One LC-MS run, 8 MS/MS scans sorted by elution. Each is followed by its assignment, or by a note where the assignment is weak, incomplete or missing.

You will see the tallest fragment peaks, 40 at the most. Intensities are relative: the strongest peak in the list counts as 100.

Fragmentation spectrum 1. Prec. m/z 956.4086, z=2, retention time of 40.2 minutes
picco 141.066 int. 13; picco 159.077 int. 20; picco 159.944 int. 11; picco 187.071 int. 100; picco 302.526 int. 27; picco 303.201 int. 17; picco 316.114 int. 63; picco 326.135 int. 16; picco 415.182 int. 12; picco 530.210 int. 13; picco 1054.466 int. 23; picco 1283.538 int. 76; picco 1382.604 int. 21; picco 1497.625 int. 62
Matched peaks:
ion	m/z
y3	303.201
y9	1054.466
y11	1283.538
y12	1382.604
y13	1497.625
b2	187.071
b3	316.114
b4	415.182
b5	530.210
a2	159.077
Top hit: GEEVDVNDTEQYDN[+0.9840]GVK
ID confidence: strong
Next best: GEEVDVNDTEQ[+0.9840]YDNGVK (very weak)
Monoisotopic mass: 1910.8018 Da
Explained intensity: 86%

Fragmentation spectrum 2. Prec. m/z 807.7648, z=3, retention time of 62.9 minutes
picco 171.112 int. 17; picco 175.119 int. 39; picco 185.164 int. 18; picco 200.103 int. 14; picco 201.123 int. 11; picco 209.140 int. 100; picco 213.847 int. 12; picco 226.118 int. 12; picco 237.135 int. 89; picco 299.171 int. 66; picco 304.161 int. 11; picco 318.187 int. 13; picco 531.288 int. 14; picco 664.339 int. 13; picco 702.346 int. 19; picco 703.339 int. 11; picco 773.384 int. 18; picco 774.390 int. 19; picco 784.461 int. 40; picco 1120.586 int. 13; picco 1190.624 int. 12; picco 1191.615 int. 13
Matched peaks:
ion	m/z
y1	175.119
y2	304.161
y6	702.346
y7	773.384
y11	1190.624
b2	237.135
b7	664.339
b3-H2O	318.187
a2	209.140
int. VA	171.112
int. PQ	226.118
y7 iso1	774.390
Top hit: HVVGGVDPQGVALAAFKAPTAEER isolated at M+2
ID confidence: strong
Monoisotopic mass: 2418.2656 Da
Explained intensity: 63%

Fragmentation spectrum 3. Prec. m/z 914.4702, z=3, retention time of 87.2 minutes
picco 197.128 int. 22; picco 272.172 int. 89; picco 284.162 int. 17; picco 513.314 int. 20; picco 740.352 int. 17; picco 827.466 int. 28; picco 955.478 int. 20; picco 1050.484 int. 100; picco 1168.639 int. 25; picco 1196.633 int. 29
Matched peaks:
ion	m/z
y2	272.172
y5	513.314
y8	827.466
b9	955.478
int. PV	197.128
Top hit: GIGVRIEDDIVM[+15.9949]TEDGPVNLSAGIPR isolated at M+2
ID confidence: very weak
Next best: GIGVRIEDDIVM[+15.9949]TEDGPVN[+0.9840]LSAGIPR isolated at M+1 (very weak)

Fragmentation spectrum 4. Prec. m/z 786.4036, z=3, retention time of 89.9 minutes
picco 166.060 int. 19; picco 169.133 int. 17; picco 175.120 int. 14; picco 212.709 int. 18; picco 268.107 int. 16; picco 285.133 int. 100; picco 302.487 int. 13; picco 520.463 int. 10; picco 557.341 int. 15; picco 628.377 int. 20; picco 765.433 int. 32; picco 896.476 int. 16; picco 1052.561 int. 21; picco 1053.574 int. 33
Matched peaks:
ion	m/z
y1	175.120
y5	557.341
y6	628.377
y7	765.433
y8	896.476
y10	1052.561
b2	285.133
Top hit: FHTEEFFGPVLGVMHAPTLAR isolated at M+1
ID confidence: strong
Monoisotopic mass: 2355.1834 Da
Explained intensity: 63%

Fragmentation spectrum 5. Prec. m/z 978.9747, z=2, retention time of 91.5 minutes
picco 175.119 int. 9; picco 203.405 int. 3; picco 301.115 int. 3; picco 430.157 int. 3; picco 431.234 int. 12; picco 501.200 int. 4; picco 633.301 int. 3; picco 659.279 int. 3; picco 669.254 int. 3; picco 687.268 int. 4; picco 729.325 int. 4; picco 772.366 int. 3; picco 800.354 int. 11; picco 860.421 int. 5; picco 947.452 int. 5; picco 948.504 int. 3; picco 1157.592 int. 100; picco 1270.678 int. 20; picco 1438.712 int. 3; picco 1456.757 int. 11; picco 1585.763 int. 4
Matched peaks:
ion	m/z
y1	175.119
y4	431.234
y6	633.301
y8	860.421
y9	947.452
y11	1157.592
y12	1270.678
y13	1456.757
b5	501.200
b6	687.268
b7	800.354
b6-H2O	669.254
a6	659.279
a7	772.366
int. N[+0.9840]GQ	301.115
int. N[+0.9840]GQE	430.157
Top hit: AN[+0.9840]GQEWLPLSNLSDAQGR
ID confidence: moderate
Next best: ANGQ[+0.9840]EWLPLSNLSDAQGR (very weak)

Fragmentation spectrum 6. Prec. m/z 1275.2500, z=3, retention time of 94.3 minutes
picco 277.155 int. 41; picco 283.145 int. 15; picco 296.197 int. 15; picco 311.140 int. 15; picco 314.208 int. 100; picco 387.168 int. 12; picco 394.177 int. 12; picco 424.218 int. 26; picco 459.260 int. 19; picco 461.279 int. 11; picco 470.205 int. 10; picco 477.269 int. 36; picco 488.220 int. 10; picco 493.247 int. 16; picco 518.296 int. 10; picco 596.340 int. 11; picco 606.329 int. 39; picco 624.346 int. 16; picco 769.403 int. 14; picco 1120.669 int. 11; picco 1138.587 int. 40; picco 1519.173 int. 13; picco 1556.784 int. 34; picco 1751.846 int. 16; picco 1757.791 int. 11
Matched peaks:
ion	m/z
y11	1138.587
y14	1556.784
b3	314.208
b4	477.269
b5	624.346
b3-H2O	296.197
b4-H2O	459.260
b5-H2O	606.329
int. LY	277.155
int. YF-CO	283.145
int. YF	311.140
int. PAAM[+15.9949]	387.168
int. PAAM[+15.9949]T	488.220
Top hit: TVLYFYPAAM[+15.9949]TPGC[+57.0215]TTEAC[+57.0215]DFRDSISSLQGAGYR isolated at M+2
ID confidence: weak

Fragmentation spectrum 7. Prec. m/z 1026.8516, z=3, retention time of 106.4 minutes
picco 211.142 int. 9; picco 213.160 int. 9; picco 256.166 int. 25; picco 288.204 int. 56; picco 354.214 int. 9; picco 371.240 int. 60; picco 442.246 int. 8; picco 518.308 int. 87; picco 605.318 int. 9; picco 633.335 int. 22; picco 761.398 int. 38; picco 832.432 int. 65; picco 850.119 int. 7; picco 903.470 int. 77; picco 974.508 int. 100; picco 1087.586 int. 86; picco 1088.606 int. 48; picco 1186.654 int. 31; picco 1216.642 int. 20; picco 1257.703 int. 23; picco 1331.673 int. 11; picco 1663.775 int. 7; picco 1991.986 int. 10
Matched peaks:
ion	m/z
y3	371.240
y4	518.308
y5	633.335
y6	761.398
y7	832.432
y8	903.470
y9	974.508
y10	1087.586
y11	1186.654
y12	1257.703
b3	256.166
b4	442.246
b11	1216.642
b12	1331.673
y3-NH3	354.214
int. VL	213.160
Top hit: ALAWYVLDRGADTDDSAAVIAAAQDFPVR isolated at M+1
ID confidence: very strong
Monoisotopic mass: 3076.5254 Da
Explained intensity: 82%

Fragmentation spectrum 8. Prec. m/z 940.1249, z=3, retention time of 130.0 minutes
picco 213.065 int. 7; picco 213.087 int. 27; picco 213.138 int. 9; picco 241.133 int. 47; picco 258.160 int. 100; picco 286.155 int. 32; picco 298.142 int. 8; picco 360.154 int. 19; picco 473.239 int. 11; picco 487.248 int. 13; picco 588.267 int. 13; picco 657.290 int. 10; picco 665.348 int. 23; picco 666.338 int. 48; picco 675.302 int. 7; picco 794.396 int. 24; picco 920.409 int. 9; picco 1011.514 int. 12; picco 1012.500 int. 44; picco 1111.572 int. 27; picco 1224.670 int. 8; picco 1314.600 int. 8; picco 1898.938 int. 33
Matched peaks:
ion	m/z
y5	666.338
y6	794.396
y8	1012.500
y9	1111.572
y10	1224.670
y16	1898.938
b2	286.155
b8	920.409
a2	258.160
int. PD	213.087
int. PDF	360.154
int. PDFL	473.239
int. PDFLD	588.267
int. PDFLDS	675.302
Top hit: WVSEDFGVPDFLDSLVAFQPQ[+0.9840]QHR
ID confidence: very weak
Next best: WVSEDFGVPDFLDSLVAFQPQQ[+0.9840]HR (very weak); WVSEDFGVPDFLDSLVAFQ[+0.9840]PQQHR (very weak)

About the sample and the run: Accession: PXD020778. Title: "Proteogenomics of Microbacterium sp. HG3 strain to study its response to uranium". Taxon: Microbacterium sp. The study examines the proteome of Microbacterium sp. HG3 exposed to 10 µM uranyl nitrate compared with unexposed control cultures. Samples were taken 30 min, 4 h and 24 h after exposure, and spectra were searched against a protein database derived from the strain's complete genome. Recorded for this sample: strain: HG3. Digestion of the proteins employed trypsin. The spectra were recorded on Q Exactive HF.